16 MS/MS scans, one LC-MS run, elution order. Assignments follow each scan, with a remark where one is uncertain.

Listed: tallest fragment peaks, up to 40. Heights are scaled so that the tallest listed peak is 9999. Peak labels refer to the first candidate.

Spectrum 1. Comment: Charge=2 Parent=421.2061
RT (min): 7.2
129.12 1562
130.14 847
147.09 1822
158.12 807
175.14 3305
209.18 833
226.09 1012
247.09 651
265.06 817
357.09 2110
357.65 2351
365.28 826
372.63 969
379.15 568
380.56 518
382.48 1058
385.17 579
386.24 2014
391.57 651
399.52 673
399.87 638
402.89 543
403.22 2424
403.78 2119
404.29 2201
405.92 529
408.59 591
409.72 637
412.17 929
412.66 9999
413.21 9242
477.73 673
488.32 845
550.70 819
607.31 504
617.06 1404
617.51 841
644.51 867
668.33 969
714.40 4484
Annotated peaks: no assignments
Suggested sequence: none found

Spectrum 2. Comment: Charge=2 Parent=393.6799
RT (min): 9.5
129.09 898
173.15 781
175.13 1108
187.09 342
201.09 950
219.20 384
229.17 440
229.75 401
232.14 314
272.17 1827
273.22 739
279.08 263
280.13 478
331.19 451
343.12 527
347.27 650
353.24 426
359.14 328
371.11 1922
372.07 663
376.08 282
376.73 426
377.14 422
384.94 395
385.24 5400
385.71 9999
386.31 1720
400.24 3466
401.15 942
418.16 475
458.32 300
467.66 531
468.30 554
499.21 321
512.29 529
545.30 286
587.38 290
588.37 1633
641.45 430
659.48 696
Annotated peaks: no assignments
Suggested sequence: no reliable match

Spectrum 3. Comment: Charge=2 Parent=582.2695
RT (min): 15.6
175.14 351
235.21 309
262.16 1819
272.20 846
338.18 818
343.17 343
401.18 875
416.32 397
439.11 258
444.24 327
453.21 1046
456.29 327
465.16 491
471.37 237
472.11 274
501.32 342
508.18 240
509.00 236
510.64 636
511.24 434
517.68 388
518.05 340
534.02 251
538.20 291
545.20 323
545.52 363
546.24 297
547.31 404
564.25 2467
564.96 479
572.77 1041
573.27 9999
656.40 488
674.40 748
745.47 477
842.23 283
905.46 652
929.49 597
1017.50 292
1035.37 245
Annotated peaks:
416.32 y3 +LRK
674.40 y5 +EE
338.18 y5(2+)
745.47 y6 +A
905.46 y7 +C[Carbamidomethyl]
453.21 y7(2+)
656.40 y5-H2O
401.18 b3-H2O
472.11 b4-H2O
573.27 precursor-H2O(2+)
Suggested sequence: EEC[Carbamidomethyl]AEELRK - 90%

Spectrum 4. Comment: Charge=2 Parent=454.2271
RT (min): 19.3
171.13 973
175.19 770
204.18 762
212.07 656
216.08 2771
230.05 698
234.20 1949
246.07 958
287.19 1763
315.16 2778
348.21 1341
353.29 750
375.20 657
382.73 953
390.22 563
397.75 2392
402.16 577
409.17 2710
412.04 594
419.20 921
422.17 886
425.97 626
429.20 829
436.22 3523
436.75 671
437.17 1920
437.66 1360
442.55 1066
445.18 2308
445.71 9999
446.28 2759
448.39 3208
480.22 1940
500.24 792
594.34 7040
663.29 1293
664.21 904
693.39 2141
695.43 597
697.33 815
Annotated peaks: no assignments
Suggested sequence: none found

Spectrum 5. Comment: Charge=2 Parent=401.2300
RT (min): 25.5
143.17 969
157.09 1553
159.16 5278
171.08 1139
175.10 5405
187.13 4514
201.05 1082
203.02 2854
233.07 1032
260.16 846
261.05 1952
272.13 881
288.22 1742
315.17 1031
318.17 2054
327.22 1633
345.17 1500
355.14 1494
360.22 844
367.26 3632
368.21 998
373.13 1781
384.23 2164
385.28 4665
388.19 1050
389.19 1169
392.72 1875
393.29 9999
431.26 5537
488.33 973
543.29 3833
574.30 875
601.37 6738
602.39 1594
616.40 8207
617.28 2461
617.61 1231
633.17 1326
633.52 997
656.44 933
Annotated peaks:
261.05 y2 +NK
488.33 y4 +AR
601.37 y5 +L
201.05 b2 +EA
385.28 b4 +LA
367.26 b4-H2O
368.21 b4-H2O M+1
602.39 y5 M+1
Suggested sequence: EALARNK - 50%

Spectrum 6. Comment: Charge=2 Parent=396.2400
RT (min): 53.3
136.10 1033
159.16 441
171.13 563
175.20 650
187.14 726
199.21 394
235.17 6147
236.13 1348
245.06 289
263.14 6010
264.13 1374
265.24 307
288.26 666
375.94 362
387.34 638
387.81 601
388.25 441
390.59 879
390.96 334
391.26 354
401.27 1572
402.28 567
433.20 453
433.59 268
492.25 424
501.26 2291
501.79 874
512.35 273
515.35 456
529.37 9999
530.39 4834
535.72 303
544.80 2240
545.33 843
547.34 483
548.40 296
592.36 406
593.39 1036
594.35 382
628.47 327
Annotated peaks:
175.20 y1 +R
288.26 y2 +L
529.37 y5 +AAV
628.47 y6 +V
263.14 b2 +YV
512.35 y5-NH3
235.17 a2
Suggested sequence: YVAAVLR - 75%

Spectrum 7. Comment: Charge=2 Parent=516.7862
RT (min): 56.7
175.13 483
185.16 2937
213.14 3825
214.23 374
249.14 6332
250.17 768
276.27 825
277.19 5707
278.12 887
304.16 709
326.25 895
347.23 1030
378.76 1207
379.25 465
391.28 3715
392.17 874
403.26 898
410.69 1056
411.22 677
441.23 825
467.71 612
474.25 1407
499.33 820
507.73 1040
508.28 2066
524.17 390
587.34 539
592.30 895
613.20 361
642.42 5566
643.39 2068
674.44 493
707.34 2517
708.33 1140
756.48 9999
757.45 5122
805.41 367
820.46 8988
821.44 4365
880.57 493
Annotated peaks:
642.42 y6
756.48 y7 +N
378.76 y7(2+)
277.19 b2 +YL
391.28 b3 +N
587.34 b5 +PV
249.14 a2
507.73 precursor-H2O(2+)
392.17 b3 M+1
643.39 y6 M+1
757.45 y7 M+1
Suggested sequence: YLNPVEVAK - 40%

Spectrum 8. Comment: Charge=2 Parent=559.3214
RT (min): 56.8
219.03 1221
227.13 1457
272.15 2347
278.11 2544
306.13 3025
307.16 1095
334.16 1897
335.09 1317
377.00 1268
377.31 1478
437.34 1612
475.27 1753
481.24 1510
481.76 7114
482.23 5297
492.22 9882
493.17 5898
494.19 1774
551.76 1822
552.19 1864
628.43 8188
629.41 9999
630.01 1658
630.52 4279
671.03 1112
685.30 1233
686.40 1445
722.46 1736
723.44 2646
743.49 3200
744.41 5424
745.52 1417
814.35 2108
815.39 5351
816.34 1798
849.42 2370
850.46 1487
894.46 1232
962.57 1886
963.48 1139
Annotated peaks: no assignments
Suggested sequence: unidentified

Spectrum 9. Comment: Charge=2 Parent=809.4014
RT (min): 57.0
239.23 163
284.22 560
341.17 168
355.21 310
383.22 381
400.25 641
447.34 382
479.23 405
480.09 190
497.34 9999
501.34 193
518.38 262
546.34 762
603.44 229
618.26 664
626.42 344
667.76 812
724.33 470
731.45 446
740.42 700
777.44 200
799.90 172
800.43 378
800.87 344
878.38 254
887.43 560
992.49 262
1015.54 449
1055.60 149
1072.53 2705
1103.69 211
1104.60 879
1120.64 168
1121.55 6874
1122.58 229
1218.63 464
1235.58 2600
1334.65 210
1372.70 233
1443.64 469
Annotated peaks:
731.45 y6
878.38 y7 +F
1015.54 y8 +H
603.44 b6
740.42 b7 +H
887.43 b8 +F
1443.64 b13
626.42 y5-H2O
1072.53 b10-NH3
800.43 precursor-H2O(2+)
Suggested sequence: MLSSSPHFSDLLQR - 70%

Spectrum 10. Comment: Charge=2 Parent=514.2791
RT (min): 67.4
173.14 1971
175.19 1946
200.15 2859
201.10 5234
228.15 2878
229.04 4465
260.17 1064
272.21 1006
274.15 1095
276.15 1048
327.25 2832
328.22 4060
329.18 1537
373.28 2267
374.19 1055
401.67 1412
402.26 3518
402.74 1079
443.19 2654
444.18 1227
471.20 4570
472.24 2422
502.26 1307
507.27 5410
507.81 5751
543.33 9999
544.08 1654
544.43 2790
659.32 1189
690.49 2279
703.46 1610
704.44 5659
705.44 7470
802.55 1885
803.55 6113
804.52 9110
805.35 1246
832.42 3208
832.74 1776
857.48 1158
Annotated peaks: no assignments
Suggested sequence: no confident match

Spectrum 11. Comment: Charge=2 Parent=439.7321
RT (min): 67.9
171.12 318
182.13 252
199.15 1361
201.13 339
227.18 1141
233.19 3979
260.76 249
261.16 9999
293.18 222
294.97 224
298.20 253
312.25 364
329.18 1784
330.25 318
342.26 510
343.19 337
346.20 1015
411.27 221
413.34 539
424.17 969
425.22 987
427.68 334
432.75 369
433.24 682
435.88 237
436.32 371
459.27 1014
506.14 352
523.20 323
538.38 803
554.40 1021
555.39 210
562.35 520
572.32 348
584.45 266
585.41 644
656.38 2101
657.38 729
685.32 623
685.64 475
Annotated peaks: no assignments
Suggested sequence: unassigned

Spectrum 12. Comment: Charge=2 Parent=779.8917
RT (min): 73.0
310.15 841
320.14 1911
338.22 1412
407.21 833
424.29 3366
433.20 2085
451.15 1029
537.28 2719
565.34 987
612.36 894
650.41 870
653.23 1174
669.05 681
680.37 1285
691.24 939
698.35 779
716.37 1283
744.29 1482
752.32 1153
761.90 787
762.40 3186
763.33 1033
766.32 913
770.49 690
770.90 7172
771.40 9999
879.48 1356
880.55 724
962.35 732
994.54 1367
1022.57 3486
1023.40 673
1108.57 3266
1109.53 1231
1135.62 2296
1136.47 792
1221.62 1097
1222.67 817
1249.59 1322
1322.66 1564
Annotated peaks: no assignments
Suggested sequence: unidentified

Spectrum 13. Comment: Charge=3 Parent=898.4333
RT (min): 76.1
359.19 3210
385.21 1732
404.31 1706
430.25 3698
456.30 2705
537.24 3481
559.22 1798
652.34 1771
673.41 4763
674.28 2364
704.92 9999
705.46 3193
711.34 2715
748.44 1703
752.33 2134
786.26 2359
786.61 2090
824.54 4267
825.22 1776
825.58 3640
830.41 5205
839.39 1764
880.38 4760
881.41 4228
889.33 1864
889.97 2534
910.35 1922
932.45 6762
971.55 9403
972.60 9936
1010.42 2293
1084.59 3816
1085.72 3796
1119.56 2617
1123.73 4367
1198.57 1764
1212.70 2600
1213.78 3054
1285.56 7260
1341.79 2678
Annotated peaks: no assignments
Suggested sequence: unidentified

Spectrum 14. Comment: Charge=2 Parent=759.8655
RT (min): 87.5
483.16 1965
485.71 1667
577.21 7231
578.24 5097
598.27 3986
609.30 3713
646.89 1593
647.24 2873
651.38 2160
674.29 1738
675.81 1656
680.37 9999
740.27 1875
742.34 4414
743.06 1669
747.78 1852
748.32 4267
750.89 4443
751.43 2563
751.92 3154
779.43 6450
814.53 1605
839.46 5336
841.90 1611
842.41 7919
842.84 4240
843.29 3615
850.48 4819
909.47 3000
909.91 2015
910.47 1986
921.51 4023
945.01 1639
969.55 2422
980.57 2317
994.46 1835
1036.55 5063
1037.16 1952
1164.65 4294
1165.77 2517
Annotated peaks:
609.30 y5
680.37 y6 +A
779.43 y7 +V
850.48 y8 +A
921.51 y9 +A
1036.55 y10 +D
1164.65 y11 +Q
675.81 y12(2+) +W
483.16 b4
598.27 b5 +D
740.27 b7 +AA
839.46 b8 +V
651.38 b6-H2O
750.89 precursor-H2O(2+)
1165.77 y11 M+1
Suggested sequence: PAWQDAAVAAYEAR - 90%

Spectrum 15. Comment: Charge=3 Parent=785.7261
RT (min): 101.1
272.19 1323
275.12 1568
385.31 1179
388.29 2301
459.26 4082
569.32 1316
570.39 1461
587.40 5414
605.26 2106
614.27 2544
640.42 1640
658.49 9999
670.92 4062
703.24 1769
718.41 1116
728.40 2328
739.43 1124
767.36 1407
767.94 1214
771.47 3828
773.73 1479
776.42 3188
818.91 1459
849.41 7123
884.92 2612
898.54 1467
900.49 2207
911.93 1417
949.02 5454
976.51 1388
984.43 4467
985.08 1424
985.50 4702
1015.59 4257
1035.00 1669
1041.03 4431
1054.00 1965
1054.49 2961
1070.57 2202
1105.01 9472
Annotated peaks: no assignments
Suggested sequence: none found

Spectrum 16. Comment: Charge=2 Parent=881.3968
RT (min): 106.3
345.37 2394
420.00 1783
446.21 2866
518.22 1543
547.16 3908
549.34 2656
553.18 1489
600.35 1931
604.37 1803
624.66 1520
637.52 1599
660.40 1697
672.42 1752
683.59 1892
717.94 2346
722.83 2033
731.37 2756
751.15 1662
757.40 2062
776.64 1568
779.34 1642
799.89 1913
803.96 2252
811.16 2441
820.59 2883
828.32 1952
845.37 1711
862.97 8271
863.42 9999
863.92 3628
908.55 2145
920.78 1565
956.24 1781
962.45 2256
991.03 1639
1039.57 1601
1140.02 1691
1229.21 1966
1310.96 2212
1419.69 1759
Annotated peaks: no assignments
Suggested sequence: no peptide assigned

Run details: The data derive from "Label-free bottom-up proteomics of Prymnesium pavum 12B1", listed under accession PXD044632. In terms of species, the sample is from Prymnesium parvum. Sample conditions: strain: 12B1; material: lyophilized cell pellet; extract: tryptic peptides (urea/SDS lysate). Cleavage enzyme: trypsin. Measured on Orbitrap Fusion (CID). MS2 resolution: low (0.5 m/z tolerance).